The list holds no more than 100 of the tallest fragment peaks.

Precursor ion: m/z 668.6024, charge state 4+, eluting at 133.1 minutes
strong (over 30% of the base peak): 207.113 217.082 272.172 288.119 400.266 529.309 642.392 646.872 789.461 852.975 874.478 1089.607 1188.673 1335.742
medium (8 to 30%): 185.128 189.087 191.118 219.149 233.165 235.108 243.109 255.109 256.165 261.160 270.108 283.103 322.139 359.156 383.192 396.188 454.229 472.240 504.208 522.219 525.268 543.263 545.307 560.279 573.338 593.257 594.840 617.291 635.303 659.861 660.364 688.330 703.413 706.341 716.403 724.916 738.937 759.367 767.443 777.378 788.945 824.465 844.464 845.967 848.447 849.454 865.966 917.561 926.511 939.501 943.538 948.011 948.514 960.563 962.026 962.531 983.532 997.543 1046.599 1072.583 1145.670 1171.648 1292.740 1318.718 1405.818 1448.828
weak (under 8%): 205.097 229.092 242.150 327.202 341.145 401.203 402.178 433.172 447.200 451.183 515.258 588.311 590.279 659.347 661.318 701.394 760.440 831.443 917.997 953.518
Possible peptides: {"AYSEALAAFGNGALFVEK[+43.0058]FIEKPR": 0.90}
Modifications: carbamylation on K18 | Molecular formula: C124H187N31O35 | Calculated mass: 2670.3806 Da | Mass error: -0.0 ppm | Intensity explained: 64% | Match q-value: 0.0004 | Protein: Pyruvate carboxylase, mitochondrial (PC, P11498) | Position in protein: 220-243 | Species: Homo sapiens | Precursor neutral mass: 2670.380 Da | Order not fixed by the main ion series: A1-Y2, P23-R24
Explained peaks:
  185.128 int. AL
  189.087 int. SE-CO
  205.097 int. FG
  207.113 a2+
  217.082 int. SE
  229.092 int. GNG
  233.165 int. LF-CO
  235.108 b2+
  242.150 int. GAL
  243.109 int. NGA
  256.165 int. ALA
  261.160 int. LF
  270.108 int. SEA-H2O
  272.172 y2+
  288.119 int. SEA
  322.139 b3+
  327.202 int. ALAA
  400.266 y3+
  401.203 int. SEAL
  433.172 b4-H2O+
  451.183 b4+
  504.208 b5-H2O+
  522.219 b5+
  529.309 y4+
  545.307 y8++
  594.840 y9++
  617.291 b6-H2O+
  635.303 b6+
  642.392 y5+
  659.861 y10-NH3++
  660.364 y10-NH3++ isotope
  688.330 b7-H2O+
  706.341 b7+
  716.403 y11-NH3++
  724.916 y11++
  759.367 b8-H2O+
  760.440 y12++
  777.378 b8+
  788.945 y13++
  789.461 y6+
  845.967 y14++
  865.966 y15-NH3++
  874.478 y15++
  939.501 y16-NH3++
  943.538 y7-NH3+
  948.011 y16++
  948.514 y16++ isotope
  960.563 y7+
  983.532 y17++
  1072.583 y8-NH3+
  1089.607 y8+
  1171.648 y9-NH3+
  1188.673 y9+
  1318.718 y10-NH3+
  1335.742 y10+
  1448.828 y11+

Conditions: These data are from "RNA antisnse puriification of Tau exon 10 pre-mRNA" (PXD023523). Sample origin: Homo sapiens. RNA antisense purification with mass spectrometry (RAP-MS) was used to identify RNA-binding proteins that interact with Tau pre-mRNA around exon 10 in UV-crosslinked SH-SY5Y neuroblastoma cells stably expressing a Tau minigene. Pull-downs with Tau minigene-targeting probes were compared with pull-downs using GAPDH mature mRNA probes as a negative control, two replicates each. Digestion protease: trypsin. Fragmentation was carried out by HCD, with Q Exactive HF as the instrument.